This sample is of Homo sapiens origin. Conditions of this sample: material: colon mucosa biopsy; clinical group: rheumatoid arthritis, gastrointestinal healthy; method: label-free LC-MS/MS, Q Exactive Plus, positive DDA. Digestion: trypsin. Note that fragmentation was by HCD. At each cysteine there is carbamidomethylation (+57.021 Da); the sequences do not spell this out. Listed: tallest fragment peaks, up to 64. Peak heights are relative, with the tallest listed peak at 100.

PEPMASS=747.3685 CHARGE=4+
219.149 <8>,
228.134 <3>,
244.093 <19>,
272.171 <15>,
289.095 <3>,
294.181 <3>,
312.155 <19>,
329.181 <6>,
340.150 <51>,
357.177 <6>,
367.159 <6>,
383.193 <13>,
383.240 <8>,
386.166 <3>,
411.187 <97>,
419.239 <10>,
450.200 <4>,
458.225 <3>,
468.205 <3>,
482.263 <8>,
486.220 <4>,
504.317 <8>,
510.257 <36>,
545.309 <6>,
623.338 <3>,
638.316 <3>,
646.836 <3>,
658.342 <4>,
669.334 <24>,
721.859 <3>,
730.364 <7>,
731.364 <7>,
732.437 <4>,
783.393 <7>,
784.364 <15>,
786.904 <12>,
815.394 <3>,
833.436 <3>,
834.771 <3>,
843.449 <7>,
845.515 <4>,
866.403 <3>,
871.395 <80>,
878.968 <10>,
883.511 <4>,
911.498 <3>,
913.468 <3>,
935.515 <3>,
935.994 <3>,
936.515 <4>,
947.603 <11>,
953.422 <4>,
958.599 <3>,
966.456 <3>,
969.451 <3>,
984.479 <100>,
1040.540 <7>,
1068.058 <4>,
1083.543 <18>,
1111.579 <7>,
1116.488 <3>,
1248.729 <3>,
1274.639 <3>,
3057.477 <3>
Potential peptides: {"DAGIEPGPDTYLALLNAYAEKGDIDHVK isolated at M+1": "90%"}
Theoretical neutral mass: 2984.4767 Da | Share of listed intensity explained: 16% | Backbone bonds with an ion: 15 of 27 | Protein match: Leucine-rich PPR motif-containing protein, mitochondrial (LRPPRC, P42704) | Precursor neutral mass: 2985.445 Da (M+1 peak) | Residues the ladder does not order: D1-G3, P6-T10, N16-A17, G22-D25, H26-K28
Explained peaks: 383.240 y3; 783.393 y7; 911.498 y8; 1040.540 y9; 1111.579 y10; 1274.639 y11; 730.364 y13^2; 786.904 y14^2; 843.449 y15^2; 878.968 y16^2; 935.515 y17^2; 244.093 b3; 357.177 b4; 486.220 b5; 953.422 b10; 1116.488 b11; 468.205 b5-H2O; 329.181 a4; 458.225 a5